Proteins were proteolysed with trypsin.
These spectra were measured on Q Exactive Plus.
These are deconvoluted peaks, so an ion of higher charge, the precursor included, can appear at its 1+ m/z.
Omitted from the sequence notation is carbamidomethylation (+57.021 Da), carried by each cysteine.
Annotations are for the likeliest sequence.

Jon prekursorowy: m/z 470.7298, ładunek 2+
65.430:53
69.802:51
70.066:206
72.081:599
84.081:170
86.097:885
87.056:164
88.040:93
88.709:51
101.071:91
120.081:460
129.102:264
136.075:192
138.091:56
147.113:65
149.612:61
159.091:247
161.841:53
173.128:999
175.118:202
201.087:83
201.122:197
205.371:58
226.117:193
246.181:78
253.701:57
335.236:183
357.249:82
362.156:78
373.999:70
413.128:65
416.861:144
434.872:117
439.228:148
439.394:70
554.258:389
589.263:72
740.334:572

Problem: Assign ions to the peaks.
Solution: 86.097 -> imm(L/I); 88.040 -> imm(D); 136.075 -> imm(Y); 159.091 -> imm(W); 173.128 -> a2; 175.118 -> y1; 201.122 -> b2; 362.156 -> y5-NH3++; 439.228 -> y3; 554.258 -> y4; 740.334 -> y5

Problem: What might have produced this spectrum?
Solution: SLWDTYR, 95%

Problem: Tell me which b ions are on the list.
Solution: b2.

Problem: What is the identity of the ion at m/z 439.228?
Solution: The signal at m/z 439.228 corresponds to y3, namely the last 3 residues (TYR), charge 1+.

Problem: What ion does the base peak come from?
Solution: The peak at m/z 173.128 is assigned to a2, which represents the first 2 residues (SL), charge 1+, minus CO.

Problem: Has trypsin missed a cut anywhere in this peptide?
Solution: Zero missed sites.